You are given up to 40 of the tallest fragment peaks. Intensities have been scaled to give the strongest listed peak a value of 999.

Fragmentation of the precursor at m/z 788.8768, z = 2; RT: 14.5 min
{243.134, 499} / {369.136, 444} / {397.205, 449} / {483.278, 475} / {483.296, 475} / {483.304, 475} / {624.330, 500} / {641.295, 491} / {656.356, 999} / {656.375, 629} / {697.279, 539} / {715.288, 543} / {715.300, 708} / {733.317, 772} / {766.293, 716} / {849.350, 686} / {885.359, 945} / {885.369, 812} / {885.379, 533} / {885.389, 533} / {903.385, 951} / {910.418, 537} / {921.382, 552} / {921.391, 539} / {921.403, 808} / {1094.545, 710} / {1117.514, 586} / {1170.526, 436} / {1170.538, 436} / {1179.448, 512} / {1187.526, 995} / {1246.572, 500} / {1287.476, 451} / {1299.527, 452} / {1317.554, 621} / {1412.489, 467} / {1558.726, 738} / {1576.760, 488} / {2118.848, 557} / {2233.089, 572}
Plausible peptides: {"SPSDSSTASTPVAEQI": 0.90}
Elemental formula: C64H105N17O29
Calculated monoisotopic mass: 1575.7264 Da
Precursor mass error: +8.0 ppm
Explained intensity: 30%
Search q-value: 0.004
Peak labels:
656.356: y6
903.385: b10-H2O
733.317: b8
1317.554: b14
1117.514: b12
921.382: b10
715.288: b8-H2O
243.134: y2-NH3
1299.527: b14-H2O
397.205: internal-PVAE
369.136: b4-H2O
1170.526: b13-H2O

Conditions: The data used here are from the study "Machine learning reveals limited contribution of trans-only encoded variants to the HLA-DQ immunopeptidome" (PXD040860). Organism(s): Homo sapiens. Sample details: run type: fraction series; strain: IHW09060; material: HLA-homozygous B lymphoblastoid cells; medium: RPMI with 15% fetal bovine serum and sodium pyruvate; extract: HLA-DQ-bound peptides (SPVL3 antibody affinity eluate); fraction: RP-HPLC fraction 18. A protease was not used on the sample before the peptides were measured. The measurements were made on TripleTOF 5600.